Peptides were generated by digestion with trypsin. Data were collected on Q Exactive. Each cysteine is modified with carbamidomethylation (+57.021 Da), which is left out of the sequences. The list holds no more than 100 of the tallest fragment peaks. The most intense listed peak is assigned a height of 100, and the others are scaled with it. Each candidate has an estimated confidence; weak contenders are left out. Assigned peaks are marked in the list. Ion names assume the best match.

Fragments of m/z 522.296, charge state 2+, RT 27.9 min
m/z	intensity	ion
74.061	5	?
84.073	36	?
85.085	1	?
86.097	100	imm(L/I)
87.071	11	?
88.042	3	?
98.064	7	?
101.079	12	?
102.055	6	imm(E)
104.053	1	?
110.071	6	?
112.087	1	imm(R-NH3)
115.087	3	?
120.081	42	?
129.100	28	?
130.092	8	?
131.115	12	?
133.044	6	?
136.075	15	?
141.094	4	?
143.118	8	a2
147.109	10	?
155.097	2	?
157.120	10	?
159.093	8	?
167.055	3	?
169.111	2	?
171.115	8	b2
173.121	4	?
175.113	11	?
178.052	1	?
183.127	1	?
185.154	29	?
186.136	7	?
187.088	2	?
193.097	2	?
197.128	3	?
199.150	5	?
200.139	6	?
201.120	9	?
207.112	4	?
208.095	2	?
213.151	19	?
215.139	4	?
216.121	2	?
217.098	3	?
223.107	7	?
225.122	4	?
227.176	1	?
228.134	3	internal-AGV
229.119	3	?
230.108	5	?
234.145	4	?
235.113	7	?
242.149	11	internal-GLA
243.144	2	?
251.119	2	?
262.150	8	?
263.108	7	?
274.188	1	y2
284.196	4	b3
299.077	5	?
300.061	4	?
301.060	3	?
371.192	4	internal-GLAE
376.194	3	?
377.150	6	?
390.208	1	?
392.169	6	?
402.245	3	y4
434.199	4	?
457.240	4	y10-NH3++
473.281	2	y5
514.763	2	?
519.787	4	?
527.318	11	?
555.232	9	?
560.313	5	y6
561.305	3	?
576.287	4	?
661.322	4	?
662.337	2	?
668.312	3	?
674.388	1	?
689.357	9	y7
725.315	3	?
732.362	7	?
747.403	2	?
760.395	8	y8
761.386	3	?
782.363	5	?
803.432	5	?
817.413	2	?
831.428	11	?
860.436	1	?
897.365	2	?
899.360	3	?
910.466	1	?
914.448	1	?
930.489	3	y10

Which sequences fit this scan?
LGLAESAAGVR
Certainty: confident

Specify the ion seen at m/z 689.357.
You are looking at y7 at m/z 689.357, which corresponds to the last 7 residues (ESAAGVR), charge 1+.

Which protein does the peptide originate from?
(wild Malaysian banana) hypothetical protein (GSMUA_63080.1, A0A804I0G0, Musa acuminata), residues 114 to 124; it is shared, with other genes numbering 2.